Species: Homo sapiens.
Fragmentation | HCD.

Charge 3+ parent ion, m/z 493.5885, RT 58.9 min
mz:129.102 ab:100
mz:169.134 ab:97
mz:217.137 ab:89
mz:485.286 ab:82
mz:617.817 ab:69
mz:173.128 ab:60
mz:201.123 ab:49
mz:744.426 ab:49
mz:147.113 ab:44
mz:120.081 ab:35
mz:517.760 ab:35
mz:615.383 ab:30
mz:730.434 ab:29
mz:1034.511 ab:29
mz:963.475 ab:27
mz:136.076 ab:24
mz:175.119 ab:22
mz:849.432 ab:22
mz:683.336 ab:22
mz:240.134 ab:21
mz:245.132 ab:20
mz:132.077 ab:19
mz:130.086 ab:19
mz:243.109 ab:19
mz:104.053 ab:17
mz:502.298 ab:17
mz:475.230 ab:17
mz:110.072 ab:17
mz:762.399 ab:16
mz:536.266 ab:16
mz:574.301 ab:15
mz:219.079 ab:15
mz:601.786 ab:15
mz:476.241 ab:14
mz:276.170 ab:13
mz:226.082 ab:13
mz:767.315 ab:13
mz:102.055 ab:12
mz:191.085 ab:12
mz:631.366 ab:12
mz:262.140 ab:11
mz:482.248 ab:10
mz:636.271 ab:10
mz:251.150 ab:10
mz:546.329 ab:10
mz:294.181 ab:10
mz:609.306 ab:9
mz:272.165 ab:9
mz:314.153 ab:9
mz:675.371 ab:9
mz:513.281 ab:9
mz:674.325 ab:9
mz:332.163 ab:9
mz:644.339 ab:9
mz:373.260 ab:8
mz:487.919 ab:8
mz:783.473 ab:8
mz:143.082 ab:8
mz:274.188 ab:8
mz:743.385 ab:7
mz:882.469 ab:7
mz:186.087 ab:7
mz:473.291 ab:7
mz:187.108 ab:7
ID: LMSLANSSEGKVDK, probability 99%
Formula: C61H107N17O23S; Theoretical neutral mass: 1477.7446 Da; Mass error: -0.7 ppm; Explained intensity: 40%; Cleavages seen: 11 of 13; From protein: Thyroid receptor-interacting protein 11 (TRIP11, Q15643); Protein's organism: Homo sapiens
Fragment ions: 102.055 E immonium; 104.053 M immonium; 129.102 y1-H2O; 130.086 y1-NH3; 147.113 y1; 217.137 a2; 245.132 b2; 262.140 y2; 314.153 b3-H2O; 332.163 b3; 517.760 y10++; 546.329 y5; 574.301 y11++; 617.817 y12++; 675.371 y6; 683.336 y13++; 762.399 y7; 849.432 y8; 963.475 y9; 1034.511 y10